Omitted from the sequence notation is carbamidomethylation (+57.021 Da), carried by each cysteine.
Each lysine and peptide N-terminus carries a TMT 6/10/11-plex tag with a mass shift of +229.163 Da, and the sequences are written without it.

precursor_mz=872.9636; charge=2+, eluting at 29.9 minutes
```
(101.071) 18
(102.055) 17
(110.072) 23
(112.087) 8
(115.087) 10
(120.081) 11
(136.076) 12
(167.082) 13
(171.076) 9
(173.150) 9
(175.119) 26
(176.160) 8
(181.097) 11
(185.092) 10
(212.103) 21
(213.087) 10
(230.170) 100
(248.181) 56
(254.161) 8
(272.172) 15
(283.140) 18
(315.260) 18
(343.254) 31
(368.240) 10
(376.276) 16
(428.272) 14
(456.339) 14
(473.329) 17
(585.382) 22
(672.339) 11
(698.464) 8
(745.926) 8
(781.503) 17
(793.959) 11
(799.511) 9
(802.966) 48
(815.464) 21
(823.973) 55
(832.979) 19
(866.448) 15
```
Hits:
1) ILELT[+79.9663]PEPDRPR - secure
Mods: phosphorylation on T5
Monoisotopic mass: 1743.9123 Da
Error: +0.2 ppm
Explained intensity: 47%
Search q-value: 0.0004
From protein: Cyclin-dependent kinase 13 (Cdk13, Q69ZA1)
Protein positions: 1241-1252
Species: Mus musculus
Neutral mass: 1743.913 Da
Order taken from the database: P6-D9
Matched peaks: imm. E (102.055), imm. R-NH3 (112.087), y1 (175.119), cleaved tag (230.170), y2-H2O (254.161), y2 (272.172), a1 (315.260), b1 (343.254), y3 (428.272), b2 (456.339), b3 (585.382), b4 (698.464), b5-H3PO4 (781.503), precursor-H3PO4++ (823.973), y7 (866.448)

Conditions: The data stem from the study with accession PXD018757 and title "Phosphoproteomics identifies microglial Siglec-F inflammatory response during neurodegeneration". Origin (species): Mus musculus. The sample: method: TMT labelled, phosphopeptide enrichment, LC-MS/MS. Cleaved with trypsin. Fragmentation technique: HCD.